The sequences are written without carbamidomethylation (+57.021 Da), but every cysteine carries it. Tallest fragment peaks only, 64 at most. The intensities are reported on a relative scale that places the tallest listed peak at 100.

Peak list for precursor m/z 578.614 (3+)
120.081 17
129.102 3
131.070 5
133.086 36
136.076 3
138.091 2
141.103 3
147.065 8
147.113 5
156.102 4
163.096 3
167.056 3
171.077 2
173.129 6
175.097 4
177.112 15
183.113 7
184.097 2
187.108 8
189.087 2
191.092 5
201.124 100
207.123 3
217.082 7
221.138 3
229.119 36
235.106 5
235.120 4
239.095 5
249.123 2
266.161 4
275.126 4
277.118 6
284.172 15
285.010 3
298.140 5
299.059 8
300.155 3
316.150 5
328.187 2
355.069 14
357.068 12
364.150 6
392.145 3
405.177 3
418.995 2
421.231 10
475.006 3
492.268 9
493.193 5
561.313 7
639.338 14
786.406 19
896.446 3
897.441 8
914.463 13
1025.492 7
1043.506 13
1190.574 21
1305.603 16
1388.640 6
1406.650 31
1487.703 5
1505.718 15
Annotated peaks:
147.11: y(1)+
284.17: y(2)+
421.23: y(3)+
492.27: y(4)+
639.34: y(5)+
786.41: y(6)+
914.46: y(7)+
1043.51: y(8)+
1190.57: y(9)+
1305.60: y(10)+
1406.65: y(11)+
1505.72: y(12)+
229.12: b(2)+
328.19: b(3)+
129.10: y(1)-H2O+
266.16: y(2)-H2O+
897.44: y(7)-NH3+
1025.49: y(8)-H2O+
1388.64: y(11)-H2O+
1487.70: y(12)-H2O+
201.12: a(2)+
189.09: int. TD-CO
217.08: int. TD
249.12: int. FE-CO
275.13: int. HH
277.12: int. FE
298.14: int. VTD-H2O
316.15: int. VTD
364.15: int. TDF
392.15: int. DFE
405.18: int. FEQ
493.19: int. TDFE
120.08: imm. F
Candidate peptides:
- DLVTDFEQFFAHHK (prob. 99%)
Elemental formula: C81H112N20O23; Calculated mass: 1732.8209 Da; Intensity explained: 69%; Cleavages seen: 12 of 13; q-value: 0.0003; Protein match: succinate dehydrogenase (sdhB, A0A060HCL0); Residues: 125-138; Species: Nitrososphaera viennensis; Precursor neutral mass: 1732.820 Da; Residues whose order the peaks leave open: D1-L2

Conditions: Organism of origin: Nitrososphaera viennensis EN76. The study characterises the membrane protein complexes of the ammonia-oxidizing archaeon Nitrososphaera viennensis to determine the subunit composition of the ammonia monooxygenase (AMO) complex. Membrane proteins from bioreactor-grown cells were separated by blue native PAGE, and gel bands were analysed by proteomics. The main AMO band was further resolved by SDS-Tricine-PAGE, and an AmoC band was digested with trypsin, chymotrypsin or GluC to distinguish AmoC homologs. Experimental condition: strain: EN76; material: membrane fraction; medium: freshwater medium with ammonium chloride and pyruvate; setting: continuous bioreactor culture; extract: n-dodecyl-beta-D-maltoside solubilised membrane proteins, gel bands. Cleaved with trypsin. Note that the instrument was Q Exactive HF. Charge deconvolution was applied to those fragments whose charge was readable.